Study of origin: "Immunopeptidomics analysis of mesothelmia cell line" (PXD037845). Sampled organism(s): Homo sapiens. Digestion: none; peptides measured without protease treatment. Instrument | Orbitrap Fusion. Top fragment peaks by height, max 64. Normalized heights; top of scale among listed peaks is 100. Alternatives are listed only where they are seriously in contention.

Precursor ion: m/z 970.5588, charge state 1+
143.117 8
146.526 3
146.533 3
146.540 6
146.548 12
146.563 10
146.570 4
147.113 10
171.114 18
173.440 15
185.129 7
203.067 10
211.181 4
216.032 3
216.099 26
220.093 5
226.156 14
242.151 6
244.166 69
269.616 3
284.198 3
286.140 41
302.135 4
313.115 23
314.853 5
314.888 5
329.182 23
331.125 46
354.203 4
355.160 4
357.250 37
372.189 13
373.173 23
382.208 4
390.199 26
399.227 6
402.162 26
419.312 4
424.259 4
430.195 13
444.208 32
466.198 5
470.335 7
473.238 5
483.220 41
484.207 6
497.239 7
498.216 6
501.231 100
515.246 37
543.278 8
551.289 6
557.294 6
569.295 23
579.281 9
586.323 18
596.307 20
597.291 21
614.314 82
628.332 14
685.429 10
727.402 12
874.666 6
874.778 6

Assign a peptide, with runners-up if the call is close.
  AVDSQILPK (prob. 0.99)

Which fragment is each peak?
147.113 is y1; 244.166 is y2; 357.250 is y3; 470.335 is y4; 685.429 is y6; 171.114 is b2; 286.140 is b3; 373.173 is b4; 501.231 is b5; 614.314 is b6; 727.402 is b7; 226.156 is y2-H2O; 355.160 is b4-H2O; 483.220 is b5-H2O; 484.207 is b5-NH3; 596.307 is b6-H2O; 597.291 is b6-NH3; 143.117 is a2; 473.238 is a5; 586.323 is a6; 203.067 is internal DS; 216.099 is internal SQ; 242.151 is internal QI; 302.135 is internal VDS; 313.115 is internal DSQ-H2O; 329.182 is internal SQI; 331.125 is internal DSQ; 430.195 is internal VDSQ; 444.208 is internal DSQI

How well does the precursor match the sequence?
By calculation the m/z is 970.5568, which means an error of +2.1 ppm.

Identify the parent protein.
Large ribosomal subunit protein eL6 (RPL6, Q02878), residues 252 to 260.

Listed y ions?
y1, y2, y3, y4 and y6.

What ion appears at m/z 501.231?
The signal at m/z 501.231 is annotated b5: the first 5 residues (AVDSQ), charge 1+.